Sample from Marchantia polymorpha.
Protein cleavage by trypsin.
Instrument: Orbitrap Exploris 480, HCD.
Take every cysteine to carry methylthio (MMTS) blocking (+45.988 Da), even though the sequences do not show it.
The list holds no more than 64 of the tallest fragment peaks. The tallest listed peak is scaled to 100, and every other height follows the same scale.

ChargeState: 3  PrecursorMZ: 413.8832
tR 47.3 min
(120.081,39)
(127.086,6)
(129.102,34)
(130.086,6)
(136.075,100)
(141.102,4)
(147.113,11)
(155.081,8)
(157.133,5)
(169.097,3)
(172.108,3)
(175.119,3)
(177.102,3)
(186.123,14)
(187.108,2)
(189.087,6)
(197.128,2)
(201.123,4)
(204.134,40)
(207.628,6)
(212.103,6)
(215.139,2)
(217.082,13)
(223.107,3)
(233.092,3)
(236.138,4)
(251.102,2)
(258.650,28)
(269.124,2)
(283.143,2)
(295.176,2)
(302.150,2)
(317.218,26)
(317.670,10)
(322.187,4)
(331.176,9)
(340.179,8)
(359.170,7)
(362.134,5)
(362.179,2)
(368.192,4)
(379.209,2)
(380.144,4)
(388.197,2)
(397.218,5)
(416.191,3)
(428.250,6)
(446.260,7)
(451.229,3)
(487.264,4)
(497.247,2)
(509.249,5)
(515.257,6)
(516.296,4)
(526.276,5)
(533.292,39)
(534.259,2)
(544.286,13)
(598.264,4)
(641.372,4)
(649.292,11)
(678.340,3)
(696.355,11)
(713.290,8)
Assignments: {"imm. F": 120.08, "internal GP-CO": 127.09, "y1-H2O+": 129.10, "y1-NH3+": 130.09, "imm. Y": 136.08, "y1+": 147.11, "internal GP": 155.08, "b2-NH3+": 169.10, "b2+": 186.12, "y2-NH3+": 187.11, "internal SE-CO": 189.09, "y2+": 204.13, "internal GPG": 212.10, "internal SE": 217.08, "internal YS-CO": 223.11, "internal YS-H2O": 233.09, "internal YS": 251.10, "internal PGF": 302.15, "y3+": 317.22, "b4-H2O+": 322.19, "internal GPGF": 359.17, "internal YSE-H2O": 362.13, "b5-H2O+": 379.21, "internal YSE": 380.14, "b5+": 397.22, "y4-H2O+": 428.25, "y4+": 446.26, "a6+": 516.30, "b6-H2O+": 526.28, "y5+": 533.29, "b6+": 544.29, "y6-H2O+": 678.34, "y6+": 696.36}
Best candidate: GKGPGFYSEIGK
Probability: 99%
Modifications: none
Formula: C57H86N14O17
Bond coverage: 8 of 11
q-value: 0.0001
Order not fixed by the main ion series: G1-K2, G3-G5